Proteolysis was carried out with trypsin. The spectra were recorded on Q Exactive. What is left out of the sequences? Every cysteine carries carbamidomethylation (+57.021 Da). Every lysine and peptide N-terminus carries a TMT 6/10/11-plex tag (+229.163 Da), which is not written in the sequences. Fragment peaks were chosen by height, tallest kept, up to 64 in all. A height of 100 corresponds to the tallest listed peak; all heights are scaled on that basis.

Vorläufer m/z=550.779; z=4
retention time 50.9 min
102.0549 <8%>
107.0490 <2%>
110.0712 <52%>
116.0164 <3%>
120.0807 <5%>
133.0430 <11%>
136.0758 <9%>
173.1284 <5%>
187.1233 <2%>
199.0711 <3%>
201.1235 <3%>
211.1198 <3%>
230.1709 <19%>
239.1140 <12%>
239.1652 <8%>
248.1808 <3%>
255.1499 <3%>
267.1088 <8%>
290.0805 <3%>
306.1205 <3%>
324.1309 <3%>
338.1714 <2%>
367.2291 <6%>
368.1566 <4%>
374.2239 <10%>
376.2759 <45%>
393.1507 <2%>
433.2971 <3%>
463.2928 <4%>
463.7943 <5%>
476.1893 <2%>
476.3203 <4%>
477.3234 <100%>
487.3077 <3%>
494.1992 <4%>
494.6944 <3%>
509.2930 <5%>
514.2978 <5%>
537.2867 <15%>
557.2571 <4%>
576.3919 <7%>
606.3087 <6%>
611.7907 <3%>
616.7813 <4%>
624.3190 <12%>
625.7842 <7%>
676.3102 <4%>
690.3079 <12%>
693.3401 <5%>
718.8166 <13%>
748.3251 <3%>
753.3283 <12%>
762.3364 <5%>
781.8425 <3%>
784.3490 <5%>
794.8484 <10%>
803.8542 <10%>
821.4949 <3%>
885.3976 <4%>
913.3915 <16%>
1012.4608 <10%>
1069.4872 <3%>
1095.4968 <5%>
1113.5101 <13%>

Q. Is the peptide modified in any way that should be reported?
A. No reportable modification.

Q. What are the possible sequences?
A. GSYSCEVTHEGSTVTK
Confidence: 0.99

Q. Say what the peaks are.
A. 376.2759 y1, 477.3234 y2, 239.1652 y2++, 576.3919 y3, 821.4949 y6, 374.2239 b2, 537.2867 b3, 624.3190 b4, 784.3490 b5, 913.3915 b6, 1012.4608 b7, 1113.5101 b8, 625.7842 b9++, 690.3079 b10++, 718.8166 b11++, 762.3364 b12++, 606.3087 b4-H2O, 1095.4968 b8-H2O, 616.7813 b9-H2O++, 753.3283 b12-H2O++, 803.8542 b13-H2O++, 509.2930 a3, 885.3976 a6, 173.1284 int(VT-CO), 201.1235 int(VT), 211.1198 int(TH-CO), 239.1140 int(TH), 267.1088 int(HE), 290.0805 int(CE), 306.1205 int(HEG-H2O), 324.1309 int(HEG), 368.1566 int(THE), 102.0549 immonium E, 110.0712 immonium H, 133.0430 immonium C(cam), 136.0758 immonium Y, 230.1709 intact tag

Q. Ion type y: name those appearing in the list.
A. y1, y2, y3 and y6.